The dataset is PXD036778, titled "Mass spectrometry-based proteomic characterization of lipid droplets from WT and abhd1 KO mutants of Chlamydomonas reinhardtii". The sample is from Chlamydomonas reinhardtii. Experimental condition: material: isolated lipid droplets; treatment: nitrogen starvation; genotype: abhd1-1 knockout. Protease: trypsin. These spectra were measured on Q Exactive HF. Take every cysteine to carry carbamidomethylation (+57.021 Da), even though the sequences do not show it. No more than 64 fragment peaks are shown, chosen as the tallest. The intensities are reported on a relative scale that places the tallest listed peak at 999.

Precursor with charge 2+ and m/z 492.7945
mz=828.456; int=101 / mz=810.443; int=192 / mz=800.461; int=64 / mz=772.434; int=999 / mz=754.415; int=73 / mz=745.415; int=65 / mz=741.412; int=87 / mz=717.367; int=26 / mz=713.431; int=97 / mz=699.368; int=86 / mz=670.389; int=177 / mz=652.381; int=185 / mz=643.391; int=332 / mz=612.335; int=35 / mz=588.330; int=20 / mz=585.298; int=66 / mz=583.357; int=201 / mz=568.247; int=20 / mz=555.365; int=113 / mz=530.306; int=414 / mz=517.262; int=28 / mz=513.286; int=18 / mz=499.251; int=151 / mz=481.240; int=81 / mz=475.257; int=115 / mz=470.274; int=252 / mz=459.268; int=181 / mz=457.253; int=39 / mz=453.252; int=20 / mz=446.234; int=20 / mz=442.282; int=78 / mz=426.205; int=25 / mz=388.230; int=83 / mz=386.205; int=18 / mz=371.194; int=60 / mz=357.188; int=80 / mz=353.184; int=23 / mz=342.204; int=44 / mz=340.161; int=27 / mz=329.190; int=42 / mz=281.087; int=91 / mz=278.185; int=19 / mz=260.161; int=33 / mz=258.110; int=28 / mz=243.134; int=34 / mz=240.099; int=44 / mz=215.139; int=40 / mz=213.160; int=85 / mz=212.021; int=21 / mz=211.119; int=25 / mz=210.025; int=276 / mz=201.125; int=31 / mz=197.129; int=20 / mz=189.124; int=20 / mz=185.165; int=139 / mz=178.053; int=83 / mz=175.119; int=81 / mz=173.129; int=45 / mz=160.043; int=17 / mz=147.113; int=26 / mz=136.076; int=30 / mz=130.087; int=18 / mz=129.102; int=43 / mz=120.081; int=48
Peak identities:
y1: 175.119
a2: 185.165
b2: 213.160
internal EL-28: 215.139
internal EL: 243.134
b3: 342.204
y4: 388.230
y5: 459.268
y6: 530.306
y7: 643.391
y8: 772.434
Interpretation: LVELAAAAAR
Confidence: 99%
Elemental formula: C43H77N13O13 | Monoisotopic mass: 983.5764 Da | Mass error: -2.0 ppm | Matched intensity: 40% | Backbone bonds with an ion: 6 of 9 | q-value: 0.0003 | From protein: Pyruvate kinase (CHLRE_05g234700v5, A0A2K3DST4) | Taxon: Chlamydomonas reinhardtii | Measured neutral mass: 983.574 Da | Stretches of unproven order: L1-V2